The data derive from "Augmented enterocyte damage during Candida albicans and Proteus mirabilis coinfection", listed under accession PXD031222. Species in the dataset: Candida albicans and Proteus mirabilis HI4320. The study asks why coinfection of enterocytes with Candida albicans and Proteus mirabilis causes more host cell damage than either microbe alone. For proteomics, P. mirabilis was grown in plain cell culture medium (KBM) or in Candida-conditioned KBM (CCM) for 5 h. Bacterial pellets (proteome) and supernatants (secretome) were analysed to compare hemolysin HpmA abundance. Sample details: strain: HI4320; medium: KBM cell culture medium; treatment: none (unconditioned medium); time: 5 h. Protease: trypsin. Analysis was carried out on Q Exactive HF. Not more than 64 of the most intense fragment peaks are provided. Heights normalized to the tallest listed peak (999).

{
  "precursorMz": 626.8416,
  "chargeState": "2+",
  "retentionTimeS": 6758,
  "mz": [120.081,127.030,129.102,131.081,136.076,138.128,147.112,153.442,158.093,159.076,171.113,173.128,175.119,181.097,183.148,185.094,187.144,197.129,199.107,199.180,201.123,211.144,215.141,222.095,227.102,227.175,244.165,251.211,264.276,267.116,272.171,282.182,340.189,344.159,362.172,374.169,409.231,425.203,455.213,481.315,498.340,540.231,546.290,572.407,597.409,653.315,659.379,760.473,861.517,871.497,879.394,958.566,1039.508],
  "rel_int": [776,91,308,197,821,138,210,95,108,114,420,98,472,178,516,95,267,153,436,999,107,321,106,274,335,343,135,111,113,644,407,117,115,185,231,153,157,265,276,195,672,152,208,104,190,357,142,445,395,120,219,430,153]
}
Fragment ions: y1 +R (175.12) | y4 +PIL (498.34) | y5 +V (597.41) | y6 +Y (760.47) | y7 +T (861.52) | y8 +P (958.57) | y1-NH3 (158.09) | y4-NH3 (481.32) | a2 (267.12) | internal-YPT-H2O (344.16) | internal-YPT (362.17) | imm(Y) (136.08)
Likeliest peptide: MYPTYVPILR
Confidence in the match: 99%
Formula: C60H93N13O14S
Calculated monoisotopic mass: 1251.6686 Da
Precursor error: +0.1 ppm
Bond coverage: 6 of 9
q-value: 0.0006
Protein: Phage-related protein (PMI3497, B4F2R3)
Organism: Proteus mirabilis
Residues whose order the peaks leave open: M1-Y2, P7-L9